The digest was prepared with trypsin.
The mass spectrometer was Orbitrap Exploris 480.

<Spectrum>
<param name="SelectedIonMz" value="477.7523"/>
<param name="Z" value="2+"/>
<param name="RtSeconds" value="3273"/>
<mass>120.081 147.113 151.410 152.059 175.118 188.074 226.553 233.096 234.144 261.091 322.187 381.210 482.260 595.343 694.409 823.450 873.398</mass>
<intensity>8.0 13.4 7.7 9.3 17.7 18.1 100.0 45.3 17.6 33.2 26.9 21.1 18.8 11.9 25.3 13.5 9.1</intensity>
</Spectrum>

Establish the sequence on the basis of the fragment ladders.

The precursor at m/z 477.7523 with charge 2+ has a neutral mass of 953.490 Da.

The y-ion series, read from the C-terminus, with a start of 19.018 (water plus a proton):
y1 147.113: +128.095 = K
y2 234.144: +87.031 = S
y3 381.210: +147.066 = F
y4 482.260: +101.050 = T
y5 595.343: +113.083 = L/I
y6 694.409: +99.066 = V
y7 823.450: +129.041 = E
The whole peptide (MH+) lies 131.05 above the last y ion, matching M

Match = MEVLTFSK, mass (calc.) = 953.489 Da. Caveat: nothing in these steps tells L from I.

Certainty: almost certain
Labelled peaks:
120.081 → Imm-F
147.113 → y1
233.096 → a2
234.144 → y2
261.091 → b2
381.210 → y3
482.260 → y4
595.343 → y5
694.409 → y6
823.450 → y7